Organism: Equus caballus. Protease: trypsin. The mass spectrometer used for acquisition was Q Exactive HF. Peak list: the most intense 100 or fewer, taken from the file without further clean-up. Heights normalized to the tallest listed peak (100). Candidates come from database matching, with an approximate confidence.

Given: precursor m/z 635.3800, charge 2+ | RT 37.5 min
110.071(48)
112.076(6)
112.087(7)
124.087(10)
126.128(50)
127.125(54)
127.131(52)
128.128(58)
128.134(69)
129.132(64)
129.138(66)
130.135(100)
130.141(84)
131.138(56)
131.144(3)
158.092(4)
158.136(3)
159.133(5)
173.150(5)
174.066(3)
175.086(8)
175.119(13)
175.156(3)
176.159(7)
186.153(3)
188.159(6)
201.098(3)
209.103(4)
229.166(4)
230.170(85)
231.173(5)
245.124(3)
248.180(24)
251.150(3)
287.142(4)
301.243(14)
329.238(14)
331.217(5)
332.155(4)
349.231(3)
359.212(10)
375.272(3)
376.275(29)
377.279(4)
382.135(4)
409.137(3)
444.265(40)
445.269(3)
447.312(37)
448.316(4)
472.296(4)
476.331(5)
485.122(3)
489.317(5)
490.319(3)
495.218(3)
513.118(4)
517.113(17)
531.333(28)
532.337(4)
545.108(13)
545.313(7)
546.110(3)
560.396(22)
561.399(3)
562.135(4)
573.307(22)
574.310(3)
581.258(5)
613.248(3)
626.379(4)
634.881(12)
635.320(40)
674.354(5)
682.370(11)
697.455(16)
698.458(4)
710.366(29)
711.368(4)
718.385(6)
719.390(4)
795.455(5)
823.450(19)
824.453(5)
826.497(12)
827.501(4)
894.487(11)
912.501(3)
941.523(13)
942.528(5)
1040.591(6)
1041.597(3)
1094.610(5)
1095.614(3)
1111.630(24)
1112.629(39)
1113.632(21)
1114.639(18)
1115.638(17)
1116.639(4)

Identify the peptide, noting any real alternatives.
[TMT6plex]-VDEHLAK[TMT6plex] (high, 98%)

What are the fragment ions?
130.135: reporter
230.170: whole tag
130.141: reporter
128.134: reporter
129.138: reporter
129.132: reporter
128.128: reporter
131.138: reporter
127.125: reporter
127.131: reporter
126.128: reporter
110.071: Imm-H
444.265: b2
447.312: y2
710.366: b4
376.275: y1
560.396: y3
573.307: b3
823.450: b5
697.455: y4
329.238: b1
301.243: a1
941.523: y6
826.497: y5
894.487: b6
682.370: a4
545.313: a3
824.453: b5 13C
231.173: whole tag 13C
795.455: a5
942.528: y6 13C
711.368: b4 13C
448.316: y2 13C
382.135: int. DEH
626.379: prec-H2O²⁺
377.279: y1 13C
827.501: y5 13C
698.458: y4 13C
574.310: b3 13C
251.150: int. HL
445.269: b2 13C
349.231: y4²⁺
561.399: y3 13C
131.144: reporter
495.218: int. DEHL